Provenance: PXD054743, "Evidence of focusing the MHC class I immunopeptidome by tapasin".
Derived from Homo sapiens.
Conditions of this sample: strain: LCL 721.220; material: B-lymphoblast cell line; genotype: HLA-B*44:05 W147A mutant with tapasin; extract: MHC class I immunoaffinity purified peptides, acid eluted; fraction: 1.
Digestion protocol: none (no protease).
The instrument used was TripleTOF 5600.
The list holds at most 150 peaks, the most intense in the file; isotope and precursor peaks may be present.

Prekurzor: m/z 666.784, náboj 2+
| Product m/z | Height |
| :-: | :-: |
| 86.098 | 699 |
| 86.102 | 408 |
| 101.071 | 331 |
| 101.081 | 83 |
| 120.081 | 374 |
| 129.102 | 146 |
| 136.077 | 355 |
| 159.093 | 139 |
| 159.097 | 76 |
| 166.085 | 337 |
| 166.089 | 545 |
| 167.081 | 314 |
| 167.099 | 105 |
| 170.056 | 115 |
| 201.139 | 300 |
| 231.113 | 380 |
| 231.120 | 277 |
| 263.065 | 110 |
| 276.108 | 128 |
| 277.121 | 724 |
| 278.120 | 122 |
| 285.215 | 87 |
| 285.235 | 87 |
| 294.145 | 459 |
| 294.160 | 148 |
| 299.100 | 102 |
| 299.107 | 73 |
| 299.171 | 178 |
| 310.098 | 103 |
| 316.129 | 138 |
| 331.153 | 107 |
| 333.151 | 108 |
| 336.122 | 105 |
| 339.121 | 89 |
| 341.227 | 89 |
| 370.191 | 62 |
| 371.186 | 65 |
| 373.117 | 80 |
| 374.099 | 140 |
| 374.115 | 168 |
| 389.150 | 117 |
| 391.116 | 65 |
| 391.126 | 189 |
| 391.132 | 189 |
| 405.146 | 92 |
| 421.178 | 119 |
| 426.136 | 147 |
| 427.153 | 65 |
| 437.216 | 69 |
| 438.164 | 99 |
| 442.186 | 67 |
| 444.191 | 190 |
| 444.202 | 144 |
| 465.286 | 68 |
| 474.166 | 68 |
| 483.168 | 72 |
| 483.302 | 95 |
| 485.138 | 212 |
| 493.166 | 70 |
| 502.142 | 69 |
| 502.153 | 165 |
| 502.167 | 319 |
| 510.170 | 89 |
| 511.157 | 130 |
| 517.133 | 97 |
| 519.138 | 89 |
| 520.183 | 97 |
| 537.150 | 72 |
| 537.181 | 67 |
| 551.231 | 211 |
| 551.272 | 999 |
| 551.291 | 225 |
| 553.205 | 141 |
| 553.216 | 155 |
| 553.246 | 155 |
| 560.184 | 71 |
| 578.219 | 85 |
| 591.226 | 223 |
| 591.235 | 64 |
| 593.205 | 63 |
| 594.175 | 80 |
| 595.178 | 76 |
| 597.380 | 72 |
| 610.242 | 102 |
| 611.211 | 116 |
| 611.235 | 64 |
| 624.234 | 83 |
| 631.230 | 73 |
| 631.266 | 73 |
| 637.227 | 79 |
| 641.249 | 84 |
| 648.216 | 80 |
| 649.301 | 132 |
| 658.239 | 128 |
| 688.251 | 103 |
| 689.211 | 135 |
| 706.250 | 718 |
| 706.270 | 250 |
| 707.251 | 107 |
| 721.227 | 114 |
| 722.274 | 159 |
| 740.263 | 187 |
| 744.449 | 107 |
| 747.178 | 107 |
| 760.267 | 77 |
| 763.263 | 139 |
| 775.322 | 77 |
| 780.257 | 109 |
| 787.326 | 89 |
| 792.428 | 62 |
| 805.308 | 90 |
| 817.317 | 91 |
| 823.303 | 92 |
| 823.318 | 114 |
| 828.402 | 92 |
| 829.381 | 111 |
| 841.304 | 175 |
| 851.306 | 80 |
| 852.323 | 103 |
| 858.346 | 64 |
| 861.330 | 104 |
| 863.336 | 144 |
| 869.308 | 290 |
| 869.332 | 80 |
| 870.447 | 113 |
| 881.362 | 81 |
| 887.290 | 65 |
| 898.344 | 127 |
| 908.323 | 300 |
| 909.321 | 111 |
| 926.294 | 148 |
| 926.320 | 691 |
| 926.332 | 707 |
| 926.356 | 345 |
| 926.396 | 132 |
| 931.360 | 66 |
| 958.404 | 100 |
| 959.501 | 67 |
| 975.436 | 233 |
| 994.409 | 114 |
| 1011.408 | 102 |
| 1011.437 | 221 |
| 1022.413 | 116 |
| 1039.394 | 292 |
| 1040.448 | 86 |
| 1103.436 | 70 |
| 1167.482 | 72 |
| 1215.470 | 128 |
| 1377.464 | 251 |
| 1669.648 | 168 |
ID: WEQM[+15.9949]DYGLQF
Certainty: 0.99
PTMs: oxidation on M4
Monoisotopic mass: 1331.5492 Da
Matched intensity: 30%
Bonds covered: 8 of 9
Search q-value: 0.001
Protein: ORM1-like protein 2 (ORMDL2, Q53FV1)
Precursor neutral mass: 1331.553 Da
Peak annotations:
mz,ion
86.098,L/I immonium
101.071,Q immonium
120.081,F immonium
136.077,Y immonium
159.093,W immonium
166.085,y1
277.121,y2-17
294.145,y2
299.171,int GLQ
316.129,b2
391.126,int QM[+15.9949]D
405.146,int EQM[+15.9949]
426.136,int M[+15.9949]DY
427.153,b3-17
444.191,b3
591.226,b4
688.251,b5-18
689.211,b5-17
706.250,b5
707.251,b5 M+1
851.306,b6-18
869.308,b6
898.344,a7
908.323,b7-18
909.321,b7-18 M+1
926.332,b7
1167.482,b9